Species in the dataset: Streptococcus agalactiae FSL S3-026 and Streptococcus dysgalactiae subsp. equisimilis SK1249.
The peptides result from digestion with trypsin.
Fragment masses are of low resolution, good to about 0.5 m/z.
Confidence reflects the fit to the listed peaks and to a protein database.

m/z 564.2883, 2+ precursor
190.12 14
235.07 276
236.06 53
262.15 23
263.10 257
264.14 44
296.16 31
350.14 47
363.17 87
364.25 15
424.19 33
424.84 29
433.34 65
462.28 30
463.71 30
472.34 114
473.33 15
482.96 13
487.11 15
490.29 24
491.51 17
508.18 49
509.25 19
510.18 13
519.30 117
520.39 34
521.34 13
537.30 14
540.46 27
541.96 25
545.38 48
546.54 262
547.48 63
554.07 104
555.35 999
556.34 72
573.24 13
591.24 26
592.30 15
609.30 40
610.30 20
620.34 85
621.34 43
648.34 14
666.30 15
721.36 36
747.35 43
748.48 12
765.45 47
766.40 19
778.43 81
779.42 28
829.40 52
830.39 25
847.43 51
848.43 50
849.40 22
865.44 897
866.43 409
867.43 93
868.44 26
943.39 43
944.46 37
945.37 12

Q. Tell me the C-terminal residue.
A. Arginine (R).

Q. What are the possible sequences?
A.
1. YVSGTTGVTSR: almost certain, 99%

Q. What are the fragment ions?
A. 235.07 [a2+], 262.15 [y2+], 263.10 [b2+], 350.14 [b3+], 363.17 [y3+], 364.25 [y3+ 13C], 433.34 [y9++], 462.28 [y4+], 490.29 [b5-H2O+], 508.18 [b5+], 509.25 [b5+ 13C], 519.30 [y5+], 520.39 [y5+ 13C], 555.35 [parent-H2O++], 591.24 [b6-H2O+], 609.30 [b6+], 610.30 [b6+ 13C], 620.34 [y6+], 621.34 [y6+ 13C], 648.34 [b7-H2O+], 666.30 [b7+], 721.36 [y7+], 747.35 [b8-H2O+], 748.48 [b8-H2O+ 13C], 765.45 [b8+], 766.40 [b8+ 13C], 778.43 [y8+], 779.42 [y8+ 13C], 847.43 [y9-H2O+], 865.44 [y9+]

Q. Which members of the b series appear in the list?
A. b2, b3, b5, b6, b7 and b8.

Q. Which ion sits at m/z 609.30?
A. Ion b6+ is the peak at m/z 609.30: the first 6 residues (YVSGTT), charge 1+.